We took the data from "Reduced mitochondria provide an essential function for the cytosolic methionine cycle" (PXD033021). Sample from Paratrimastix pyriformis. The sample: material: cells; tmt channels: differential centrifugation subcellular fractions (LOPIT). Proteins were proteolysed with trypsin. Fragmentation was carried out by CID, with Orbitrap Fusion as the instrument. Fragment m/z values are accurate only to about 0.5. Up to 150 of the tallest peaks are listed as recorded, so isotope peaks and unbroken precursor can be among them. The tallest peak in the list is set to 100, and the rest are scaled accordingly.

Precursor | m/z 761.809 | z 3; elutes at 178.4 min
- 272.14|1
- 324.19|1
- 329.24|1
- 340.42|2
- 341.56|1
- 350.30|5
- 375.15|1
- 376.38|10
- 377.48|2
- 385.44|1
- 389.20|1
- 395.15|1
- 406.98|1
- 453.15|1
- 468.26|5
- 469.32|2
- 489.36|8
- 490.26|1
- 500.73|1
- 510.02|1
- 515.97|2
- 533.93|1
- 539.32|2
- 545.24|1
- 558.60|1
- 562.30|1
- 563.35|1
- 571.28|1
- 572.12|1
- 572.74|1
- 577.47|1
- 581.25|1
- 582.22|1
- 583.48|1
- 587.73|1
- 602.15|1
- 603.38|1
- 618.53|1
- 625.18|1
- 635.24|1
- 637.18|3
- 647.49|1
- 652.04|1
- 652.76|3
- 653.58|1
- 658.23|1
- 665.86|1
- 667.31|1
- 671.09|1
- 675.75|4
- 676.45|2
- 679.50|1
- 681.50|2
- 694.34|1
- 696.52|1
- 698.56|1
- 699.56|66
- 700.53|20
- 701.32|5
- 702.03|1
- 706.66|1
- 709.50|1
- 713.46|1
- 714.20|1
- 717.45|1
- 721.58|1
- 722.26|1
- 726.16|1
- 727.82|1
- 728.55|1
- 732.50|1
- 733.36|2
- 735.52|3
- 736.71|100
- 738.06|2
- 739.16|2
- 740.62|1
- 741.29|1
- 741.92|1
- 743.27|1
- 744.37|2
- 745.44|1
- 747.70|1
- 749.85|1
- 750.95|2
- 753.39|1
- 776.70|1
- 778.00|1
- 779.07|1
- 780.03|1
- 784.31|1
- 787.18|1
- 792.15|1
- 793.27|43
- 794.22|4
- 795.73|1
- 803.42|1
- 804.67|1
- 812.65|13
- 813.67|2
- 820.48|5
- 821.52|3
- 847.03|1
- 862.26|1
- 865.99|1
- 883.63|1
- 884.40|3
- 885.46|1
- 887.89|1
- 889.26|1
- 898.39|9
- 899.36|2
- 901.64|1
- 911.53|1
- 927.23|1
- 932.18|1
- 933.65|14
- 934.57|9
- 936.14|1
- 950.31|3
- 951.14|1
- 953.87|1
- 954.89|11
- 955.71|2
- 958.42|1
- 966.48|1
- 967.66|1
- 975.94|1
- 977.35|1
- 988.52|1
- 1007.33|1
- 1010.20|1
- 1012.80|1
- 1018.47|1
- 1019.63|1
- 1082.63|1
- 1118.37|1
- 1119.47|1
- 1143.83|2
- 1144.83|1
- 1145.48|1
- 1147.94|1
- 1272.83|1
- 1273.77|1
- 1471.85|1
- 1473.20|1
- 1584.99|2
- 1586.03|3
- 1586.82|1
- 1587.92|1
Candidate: (tmt)-FSLSGVLPIEQALPLLK(tmt) [confident]
Theoretical neutral mass: 2282.4019 Da | Backbone bonds with an ion: 9 of 16 | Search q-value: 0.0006 | Protein match: Pyruvate:ferredoxin oxidoreductase (PAPYR_7937, A0ABQ8UEB4) | Residues: 615-631 | Species: Paratrimastix pyriformis | Observed mass: 2282.405 Da
Peak assignments: 376.38 is y1, 489.36 is y2, 699.56 is y4, 350.30 is y4++, 812.65 is y5, 820.48 is b6, 933.65 is b7, 515.97 is b8++, 1143.83 is b9, 637.18 is b10++, 736.71 is b12++, 1584.99 is b13, 793.27 is b13++, 898.39 is b15++, 954.89 is b16++, 681.50 is y4-H2O, 377.48 is y1 13C, 490.26 is y2 13C, 700.53 is y4 13C, 813.67 is y5 13C, 821.52 is b6 13C, 934.57 is b7 13C, 1144.83 is b9 13C